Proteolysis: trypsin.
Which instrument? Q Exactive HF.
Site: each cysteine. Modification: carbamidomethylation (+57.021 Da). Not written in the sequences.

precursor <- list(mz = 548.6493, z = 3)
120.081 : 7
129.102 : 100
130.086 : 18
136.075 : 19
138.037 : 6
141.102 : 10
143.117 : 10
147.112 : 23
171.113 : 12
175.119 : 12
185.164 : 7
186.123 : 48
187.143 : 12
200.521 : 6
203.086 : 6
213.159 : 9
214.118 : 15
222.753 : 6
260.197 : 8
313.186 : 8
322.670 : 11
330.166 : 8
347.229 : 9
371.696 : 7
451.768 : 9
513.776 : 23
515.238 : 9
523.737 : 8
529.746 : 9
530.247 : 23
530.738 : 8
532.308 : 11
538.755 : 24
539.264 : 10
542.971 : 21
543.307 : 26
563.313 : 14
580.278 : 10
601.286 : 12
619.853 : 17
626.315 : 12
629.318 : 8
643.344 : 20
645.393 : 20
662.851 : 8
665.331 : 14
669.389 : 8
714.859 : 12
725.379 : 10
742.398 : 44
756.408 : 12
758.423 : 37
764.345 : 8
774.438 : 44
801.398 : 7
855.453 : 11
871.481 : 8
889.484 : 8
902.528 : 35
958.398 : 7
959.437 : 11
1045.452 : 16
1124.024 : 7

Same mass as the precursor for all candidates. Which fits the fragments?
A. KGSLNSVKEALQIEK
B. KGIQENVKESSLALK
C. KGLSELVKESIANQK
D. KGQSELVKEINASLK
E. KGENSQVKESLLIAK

Choice D (KGQSELVKEINASLK). The matched b and y ions number 3 for A, 5 for B, 3 for C, 11 for D and 3 for E.

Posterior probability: 0.99
Annotated peaks:
129.102 → y1-18
186.123 → b2
774.438 → y7
758.423 → y14(2+)
902.528 → y8
543.307 → p-17(3+) M+1
147.112 → y1
542.971 → p-17(3+)
645.393 → y6
643.344 → b6
130.086 → y1-17
626.315 → b6-17
532.308 → y5
725.379 → b7-17
451.768 → y8(2+)
347.229 → y3
213.159 → internal LV
330.166 → internal SEL
260.197 → y2
185.164 → internal LV-28